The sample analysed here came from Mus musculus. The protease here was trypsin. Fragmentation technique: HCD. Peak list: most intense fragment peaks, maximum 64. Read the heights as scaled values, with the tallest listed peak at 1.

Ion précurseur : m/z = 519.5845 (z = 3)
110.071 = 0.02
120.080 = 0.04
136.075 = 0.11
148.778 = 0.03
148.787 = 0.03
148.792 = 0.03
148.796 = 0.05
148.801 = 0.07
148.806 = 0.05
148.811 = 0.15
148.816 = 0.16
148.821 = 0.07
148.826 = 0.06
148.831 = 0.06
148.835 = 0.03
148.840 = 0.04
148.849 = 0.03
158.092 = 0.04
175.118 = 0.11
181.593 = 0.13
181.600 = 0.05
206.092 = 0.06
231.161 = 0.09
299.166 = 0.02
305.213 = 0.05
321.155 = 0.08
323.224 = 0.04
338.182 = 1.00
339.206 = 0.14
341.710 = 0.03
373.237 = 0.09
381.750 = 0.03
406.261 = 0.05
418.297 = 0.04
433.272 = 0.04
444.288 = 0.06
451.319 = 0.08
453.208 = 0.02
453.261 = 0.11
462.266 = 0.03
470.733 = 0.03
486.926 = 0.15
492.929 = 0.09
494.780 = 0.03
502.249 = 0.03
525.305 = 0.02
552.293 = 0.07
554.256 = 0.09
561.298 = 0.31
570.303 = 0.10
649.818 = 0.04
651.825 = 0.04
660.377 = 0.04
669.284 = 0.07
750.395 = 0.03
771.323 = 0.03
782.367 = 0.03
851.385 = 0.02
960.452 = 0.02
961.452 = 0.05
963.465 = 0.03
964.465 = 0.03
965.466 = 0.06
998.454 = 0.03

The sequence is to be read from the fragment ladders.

At charge 3+, a precursor m/z of 519.5845 gives a neutral mass of 1555.732 Da.

y ladder, starting at 19.018 for water plus a proton, read from the C-terminus:
y1 175.118: +156.100 = R
y2 338.182: +163.064 = Y
y3 453.208: +115.026 = D
y4 554.256: +101.048 = T
y5 669.284: +115.028 = D
y6 782.367: +113.083 = L/I
How far from the last y ion to MH+? 774.37 = a gap of unknown composition

So far the sequence reads <gap 774.37>LDTDYR, with masses in place of the unread parts. Mass does not tell L from I, so L stands for either.

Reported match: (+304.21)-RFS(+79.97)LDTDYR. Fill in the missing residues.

The gap of 774.37 is (+304.21)-RFS(+79.97), calculated 774.375.
Calculated mass 1555.736 Da; observed 1555.732 Da.

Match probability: 0.99
Peaks accounted for:
- y1, 175.118
- y2, 338.182
- y3, 453.208
- y4, 554.256
- y5, 669.284
- y6, 782.367
- b1++, 231.161
- b5++, 502.249
- y1-NH3, 158.092
- y2-NH3, 321.155
- y7-H3PO4, 851.385
- y8-H3PO4, 998.454
- b3-H3PO4++, 339.206
- b5-H3PO4++, 453.261
- b7-H3PO4++, 561.298
- parent-H3PO4+++, 486.926
- Imm-F, 120.080
- Imm-Y, 136.075
- intact tag, 305.213